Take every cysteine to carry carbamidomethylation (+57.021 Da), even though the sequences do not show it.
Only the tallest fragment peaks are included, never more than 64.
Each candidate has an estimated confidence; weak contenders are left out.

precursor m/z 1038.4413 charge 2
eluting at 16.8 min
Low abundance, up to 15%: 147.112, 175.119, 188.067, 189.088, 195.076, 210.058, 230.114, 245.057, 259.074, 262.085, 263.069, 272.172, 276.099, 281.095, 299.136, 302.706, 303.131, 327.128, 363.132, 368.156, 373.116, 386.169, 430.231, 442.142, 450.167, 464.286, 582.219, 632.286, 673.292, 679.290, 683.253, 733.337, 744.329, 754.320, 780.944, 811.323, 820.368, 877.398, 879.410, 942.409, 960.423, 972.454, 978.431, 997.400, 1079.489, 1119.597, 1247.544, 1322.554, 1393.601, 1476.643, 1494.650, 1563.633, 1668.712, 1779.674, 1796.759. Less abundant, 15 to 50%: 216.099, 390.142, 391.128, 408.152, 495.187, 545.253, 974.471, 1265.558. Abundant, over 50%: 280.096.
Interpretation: KTEADSTSGTTGEGATSSQM(+15.99)N (0.99)
Elemental formula: C78H130N24O40S
Matched intensity: 70%
Protein match: Domain of unknown function DX domain-containing protein (CELE_T10E9.4, O01600)
Location: 629-649
Organism: Caenorhabditis elegans
Residues the ladder does not order: K1-A4, G12-E13, M20-N21
Annotation:
ion	m/z
internal ST	189.088
y2-64	216.099
internal GAT	230.114
y2-18	262.085
y2-17	263.069
internal QM(+15.99)	276.099
y2	280.096
internal SSQ	303.131
internal SQM(+15.99)	363.132
y3-18	390.142
y3-17	391.128
y3	408.152
b4	430.231
internal SSQM(+15.99)	450.167
y4	495.187
b5	545.253
y5	582.219
b6	632.286
y6	683.253
b7	733.337
y8	811.323
b8	820.368
b9	877.398
b10-18	960.423
b10	978.431
y10	997.400
b11	1079.489
b13-18	1247.544
b13	1265.558
b14	1322.554
b15	1393.601
b16-18	1476.643
b16	1494.650
b18	1668.712
b19	1796.759

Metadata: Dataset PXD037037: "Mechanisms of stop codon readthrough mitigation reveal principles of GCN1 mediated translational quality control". Organisms in this study: Caenorhabditis elegans and Homo sapiens. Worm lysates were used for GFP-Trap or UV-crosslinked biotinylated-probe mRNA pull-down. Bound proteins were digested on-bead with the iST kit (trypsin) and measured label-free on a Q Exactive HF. Proteins were subjected to digestion with trypsin. Spectra from Q Exactive HF, fragmentation method HCD.